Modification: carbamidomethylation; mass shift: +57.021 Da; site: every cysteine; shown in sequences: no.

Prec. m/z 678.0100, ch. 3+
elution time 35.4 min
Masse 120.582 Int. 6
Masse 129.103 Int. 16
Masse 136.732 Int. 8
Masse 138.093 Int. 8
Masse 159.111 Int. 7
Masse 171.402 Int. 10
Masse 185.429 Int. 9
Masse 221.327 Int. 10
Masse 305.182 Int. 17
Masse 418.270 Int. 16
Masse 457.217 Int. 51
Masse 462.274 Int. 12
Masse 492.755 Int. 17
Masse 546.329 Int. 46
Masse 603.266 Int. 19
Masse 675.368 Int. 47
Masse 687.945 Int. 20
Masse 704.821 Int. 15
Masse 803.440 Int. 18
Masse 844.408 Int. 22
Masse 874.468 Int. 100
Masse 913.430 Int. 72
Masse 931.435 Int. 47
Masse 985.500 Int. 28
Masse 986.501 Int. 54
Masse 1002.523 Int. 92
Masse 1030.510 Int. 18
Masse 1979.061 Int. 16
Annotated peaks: y(1)-H2O at 129.10; y(3) at 305.18; y(4) at 418.27; b(8)-H2O 2+ at 457.22; y(10)-H2O 2+ at 492.76; y(6) at 546.33; b(5) at 603.27; y(7) at 675.37; y(8) at 803.44; b(7) at 844.41; y(9) at 874.47; b(8)-H2O at 913.43; b(8) at 931.44; y(10)-NH3 at 985.50; y(10) at 1002.52; b(9) at 1030.51
Leading candidate: KQ(+0.98)SEELQSVQAQEGALGTK, strong
Mods: deamidation on Q2 | Molecular formula: C84H142N24O34 | Matched intensity: 78% | From protein: Centromere protein O (CENPO, Q9BU64) | Protein positions: 33-51 | Protein's organism: Homo sapiens | Measured neutral mass: 2031.008 Da | Order not shown by the fragments: K1-E5, L6-Q7, G14-A15, G17-K19

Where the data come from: The biological material was derived from Homo sapiens. Digest: trypsin. Acquired with HCD fragmentation.